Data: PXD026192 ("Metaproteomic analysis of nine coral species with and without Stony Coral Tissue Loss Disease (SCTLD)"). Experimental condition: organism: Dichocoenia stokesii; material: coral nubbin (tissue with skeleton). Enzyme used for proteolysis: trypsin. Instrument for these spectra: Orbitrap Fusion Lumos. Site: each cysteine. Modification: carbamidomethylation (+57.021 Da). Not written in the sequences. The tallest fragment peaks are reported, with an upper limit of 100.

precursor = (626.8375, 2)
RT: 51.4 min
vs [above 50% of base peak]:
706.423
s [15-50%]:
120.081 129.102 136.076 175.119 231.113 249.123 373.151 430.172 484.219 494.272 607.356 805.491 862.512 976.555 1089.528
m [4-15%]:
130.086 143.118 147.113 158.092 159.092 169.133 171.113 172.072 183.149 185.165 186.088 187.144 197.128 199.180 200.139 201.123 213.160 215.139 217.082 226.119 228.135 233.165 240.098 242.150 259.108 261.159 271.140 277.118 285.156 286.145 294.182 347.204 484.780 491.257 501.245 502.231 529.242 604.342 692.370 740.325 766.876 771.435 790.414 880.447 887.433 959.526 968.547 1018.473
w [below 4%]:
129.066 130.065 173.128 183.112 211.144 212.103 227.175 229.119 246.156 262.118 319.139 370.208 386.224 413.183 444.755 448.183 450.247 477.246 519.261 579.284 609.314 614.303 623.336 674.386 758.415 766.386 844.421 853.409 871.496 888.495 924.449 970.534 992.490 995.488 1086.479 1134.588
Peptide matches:
#1 EFNGVVLFTAR	99%
Mods: none | Calculated mass: 1251.6612 Da | Mass error: -0.6 ppm | Explained intensity: 53%
Matched peaks:
120.081: Imm-F
158.092: y1-NH3+
172.072: NG internal
175.119: y1+
185.165: VL-CO internal
213.160: VL internal
233.165: LF-CO internal
246.156: y2+
249.123: a2+
259.108: b2-H2O+
261.159: LF internal
262.118: FN internal
271.140: NGV internal
277.118: b2+
319.139: FNG internal
347.204: y3+
370.208: NGVV internal
373.151: b3-H2O+
430.172: b4-H2O+
448.183: b4+
477.246: y4-NH3+
494.272: y4+
529.242: b5-H2O+
607.356: y5+
706.423: y6+
805.491: y7+
862.512: y8+
959.526: y9-NH3+
976.555: y9+